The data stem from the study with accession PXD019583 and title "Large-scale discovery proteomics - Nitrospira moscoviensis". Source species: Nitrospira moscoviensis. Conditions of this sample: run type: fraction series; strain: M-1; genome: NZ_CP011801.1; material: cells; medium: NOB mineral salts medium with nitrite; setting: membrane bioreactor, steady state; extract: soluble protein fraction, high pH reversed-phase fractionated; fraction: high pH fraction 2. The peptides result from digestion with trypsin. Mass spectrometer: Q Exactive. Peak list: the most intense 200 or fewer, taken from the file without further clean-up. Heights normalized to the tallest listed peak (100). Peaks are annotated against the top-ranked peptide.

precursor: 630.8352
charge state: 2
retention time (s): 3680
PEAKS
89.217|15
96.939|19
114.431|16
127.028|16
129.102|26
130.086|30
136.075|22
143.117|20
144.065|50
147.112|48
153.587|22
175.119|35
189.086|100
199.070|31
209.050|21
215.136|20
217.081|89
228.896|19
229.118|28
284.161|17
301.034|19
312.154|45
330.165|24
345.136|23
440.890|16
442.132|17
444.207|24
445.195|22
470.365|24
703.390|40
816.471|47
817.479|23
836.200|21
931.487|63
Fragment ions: 147.112 y1+, 703.390 y6+, 816.471 y7+, 931.487 y8+, 217.081 b2+, 330.165 b3+, 445.195 b4+, 129.102 y1-H2O+, 130.086 y1-NH3+, 199.070 b2-H2O+, 312.154 b3-H2O+, 189.086 a2+, 229.118 internal ID, 345.136 internal TDQ, 444.207 internal TDQV, 817.479 y7+ 13C
Best candidate: DTIDLTDQVIK (confidence 0.99)
Mods: none
Precursor error: -4.0 ppm
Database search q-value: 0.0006
Taxon: Nitrospira moscoviensis
Measured neutral mass: 1259.656 Da